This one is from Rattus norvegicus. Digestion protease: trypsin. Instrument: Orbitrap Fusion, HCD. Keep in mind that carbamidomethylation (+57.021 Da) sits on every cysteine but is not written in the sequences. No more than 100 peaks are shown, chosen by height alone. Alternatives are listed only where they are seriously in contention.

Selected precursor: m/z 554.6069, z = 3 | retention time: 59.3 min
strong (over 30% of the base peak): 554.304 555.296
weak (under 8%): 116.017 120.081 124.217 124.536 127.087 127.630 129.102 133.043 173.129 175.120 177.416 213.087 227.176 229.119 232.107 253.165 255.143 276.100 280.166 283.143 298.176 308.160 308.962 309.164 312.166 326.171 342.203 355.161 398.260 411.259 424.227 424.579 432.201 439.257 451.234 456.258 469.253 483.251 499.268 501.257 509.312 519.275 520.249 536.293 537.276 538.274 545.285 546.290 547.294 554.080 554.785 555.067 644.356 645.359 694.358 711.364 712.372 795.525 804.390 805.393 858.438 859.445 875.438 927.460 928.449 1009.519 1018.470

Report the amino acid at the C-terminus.
Cysteine, i.e. C.

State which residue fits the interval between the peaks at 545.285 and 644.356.
The spacing of 99.071 matches valine (V), whose residue mass is 99.068.

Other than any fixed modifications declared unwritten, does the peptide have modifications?
No, there is none to report.

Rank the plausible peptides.
KPQELDFCVLRPC
Estimated probability: 0.99
Alternative assignments: n/a

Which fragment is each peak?
120.081 immonium F, 133.043 immonium C(cam), 229.119 LD internal, 276.100 y2, 355.161 PQE internal, 432.201 y3, 483.251 b4, 545.285 y4, 546.290 y4 13C, 547.294 y4 13C2, 644.356 y5, 645.359 y5 13C, 711.364 b6, 712.372 b6 13C, 804.390 y6, 805.393 y6 13C, 858.438 b7, 859.445 b7 13C, 1018.470 b8